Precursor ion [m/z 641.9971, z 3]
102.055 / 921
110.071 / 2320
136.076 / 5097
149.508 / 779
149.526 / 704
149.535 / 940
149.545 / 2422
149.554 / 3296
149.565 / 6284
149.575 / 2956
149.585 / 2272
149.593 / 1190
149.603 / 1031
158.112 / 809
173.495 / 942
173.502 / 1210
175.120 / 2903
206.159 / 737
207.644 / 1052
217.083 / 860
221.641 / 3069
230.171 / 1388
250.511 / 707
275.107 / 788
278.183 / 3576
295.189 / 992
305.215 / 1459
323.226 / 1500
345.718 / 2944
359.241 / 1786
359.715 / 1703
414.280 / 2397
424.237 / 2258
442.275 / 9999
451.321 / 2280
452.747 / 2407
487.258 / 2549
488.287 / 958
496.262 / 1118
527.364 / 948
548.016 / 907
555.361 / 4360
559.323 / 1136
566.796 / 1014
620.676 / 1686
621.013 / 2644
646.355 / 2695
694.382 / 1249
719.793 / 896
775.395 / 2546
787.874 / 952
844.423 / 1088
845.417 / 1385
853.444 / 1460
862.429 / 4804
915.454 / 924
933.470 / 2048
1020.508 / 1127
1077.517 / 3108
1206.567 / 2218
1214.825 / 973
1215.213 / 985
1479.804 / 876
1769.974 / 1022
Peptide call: [+304.2071]-HLYEGSASESAEALR (confidence 99%)
Modifications: a TMTpro tag on the N-terminus; Precursor mass error: +1.9 ppm; Backbone bonds with an ion: 13 of 14; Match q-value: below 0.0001; Precursor neutral mass: 1922.969 Da
Peaks accounted for: {"imm(E)": 102.055, "imm(H)": 110.071, "imm(Y)": 136.076, "y1": 175.120, "internal SE": 217.083, "b1++": 221.641, "b2++": 278.183, "tag ion": 305.215, "y3": 359.241, "b3++": 359.715, "a1": 414.280, "b4++": 424.237, "b1": 442.275, "b5++": 452.747, "b6-H2O++": 487.258, "y4": 488.287, "b6++": 496.262, "a2": 527.364, "b2": 555.361, "y5": 559.323, "y6": 646.355, "y7": 775.395, "y8-H2O": 844.423, "y8": 862.429, "y9-H2O": 915.454, "y9": 933.470, "y10": 1020.508, "y11": 1077.517, "y12": 1206.567}

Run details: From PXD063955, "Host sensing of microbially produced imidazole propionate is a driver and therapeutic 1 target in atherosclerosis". The sample material stems from Mus musculus. The proteins had been digested by trypsin. Note that the data were acquired on Orbitrap Fusion with HCD fragmentation.